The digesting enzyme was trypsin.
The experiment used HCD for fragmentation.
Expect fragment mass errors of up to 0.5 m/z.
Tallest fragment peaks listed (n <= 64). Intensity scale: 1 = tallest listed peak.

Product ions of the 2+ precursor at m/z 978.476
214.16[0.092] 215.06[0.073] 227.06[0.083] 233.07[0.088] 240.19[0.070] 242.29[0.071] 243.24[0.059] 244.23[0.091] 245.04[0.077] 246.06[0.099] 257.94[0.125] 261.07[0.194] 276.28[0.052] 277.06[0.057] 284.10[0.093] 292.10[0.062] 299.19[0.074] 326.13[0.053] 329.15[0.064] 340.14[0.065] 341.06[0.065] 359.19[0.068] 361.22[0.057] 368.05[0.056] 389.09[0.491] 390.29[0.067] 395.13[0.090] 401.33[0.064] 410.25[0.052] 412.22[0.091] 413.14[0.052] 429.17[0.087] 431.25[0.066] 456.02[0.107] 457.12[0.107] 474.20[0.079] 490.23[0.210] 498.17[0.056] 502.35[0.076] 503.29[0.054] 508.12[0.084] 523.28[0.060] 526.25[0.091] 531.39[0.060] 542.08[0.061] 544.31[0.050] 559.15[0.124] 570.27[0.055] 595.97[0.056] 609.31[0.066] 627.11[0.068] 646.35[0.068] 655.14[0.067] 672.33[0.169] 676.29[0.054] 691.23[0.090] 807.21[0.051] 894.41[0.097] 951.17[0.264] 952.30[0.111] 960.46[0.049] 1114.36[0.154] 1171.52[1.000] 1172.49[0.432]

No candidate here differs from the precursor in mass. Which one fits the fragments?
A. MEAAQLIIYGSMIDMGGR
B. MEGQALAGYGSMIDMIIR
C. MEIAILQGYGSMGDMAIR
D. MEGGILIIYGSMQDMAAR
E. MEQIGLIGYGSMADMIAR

It's E: MEQIGLIGYGSMADMIAR.

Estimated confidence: 99%
Labelled peaks:
233.07	a2
246.06	y2
261.07	b2
359.19	y3
361.22	a3
389.09	b3
390.29	b3 M+1
474.20	a4
490.23	y4
542.08	b5-NH3
559.15	b5
672.33	b6
676.29	y6
807.21	y7
894.41	y8
1114.36	y10
1171.52	y11
1172.49	y11 M+1